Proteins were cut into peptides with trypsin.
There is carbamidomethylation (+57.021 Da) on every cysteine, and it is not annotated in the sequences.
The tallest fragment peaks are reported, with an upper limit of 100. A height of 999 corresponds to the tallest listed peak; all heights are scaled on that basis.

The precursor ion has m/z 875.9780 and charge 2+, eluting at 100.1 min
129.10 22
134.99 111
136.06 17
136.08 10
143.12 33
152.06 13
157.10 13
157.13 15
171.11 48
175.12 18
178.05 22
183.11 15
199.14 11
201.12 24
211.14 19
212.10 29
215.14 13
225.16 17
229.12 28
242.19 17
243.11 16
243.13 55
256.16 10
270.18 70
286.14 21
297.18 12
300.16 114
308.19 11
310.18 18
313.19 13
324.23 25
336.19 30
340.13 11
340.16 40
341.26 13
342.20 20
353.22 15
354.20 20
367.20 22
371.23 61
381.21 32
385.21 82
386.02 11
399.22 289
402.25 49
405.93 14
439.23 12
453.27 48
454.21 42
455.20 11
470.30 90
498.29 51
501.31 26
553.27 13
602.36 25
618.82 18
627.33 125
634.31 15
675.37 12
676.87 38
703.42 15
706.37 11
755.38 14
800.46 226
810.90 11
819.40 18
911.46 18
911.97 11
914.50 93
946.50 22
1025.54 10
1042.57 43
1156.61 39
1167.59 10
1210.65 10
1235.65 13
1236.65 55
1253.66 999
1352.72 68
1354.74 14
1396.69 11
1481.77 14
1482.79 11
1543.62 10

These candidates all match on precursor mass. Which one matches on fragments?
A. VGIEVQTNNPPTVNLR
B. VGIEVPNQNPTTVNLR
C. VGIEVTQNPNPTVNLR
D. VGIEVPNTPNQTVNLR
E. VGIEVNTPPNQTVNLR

Best fit: B
How many b and y ions does each candidate match? 13 for A, 17 for B, 13 for C, 15 for D and 13 for E.

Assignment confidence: very high
Matched peaks: 1253.66 (y11) | 399.22 (b4) | 800.46 (y7) | 627.33 (y11^2) | 300.16 (int GIE) | 914.50 (y8) | 470.30 (a5) | 270.18 (b3) | 1352.72 (y12) | 371.23 (a4) | 1236.65 (y11-NH3) | 243.13 (int IE) | 498.29 (b5) | 402.25 (y3) | 171.11 (int GI) | 1042.57 (y9) | 454.21 (int PNQN) | 340.16 (int PNQ) | 1156.61 (y10) | 676.87 (y12^2) | 143.12 (int GI-CO) | 381.21 (b4-H2O) | 212.10 (int PN) | 229.12 (int EV) | 501.31 (y4) | 602.36 (y5) | 201.12 (int TV) | 129.10 (a2) | 342.20 (int IEV) | 175.12 (y1) | 618.82 (y11-NH3^2) | 242.19 (a3) | 243.11 (int NQ) | 183.11 (int TV-H2O) | 1481.77 (y13) | 1235.65 (y11-H2O) | 157.10 (b2) | 215.14 (int IE-CO) | 439.23 (int VPNQ) | 1025.54 (y9-NH3)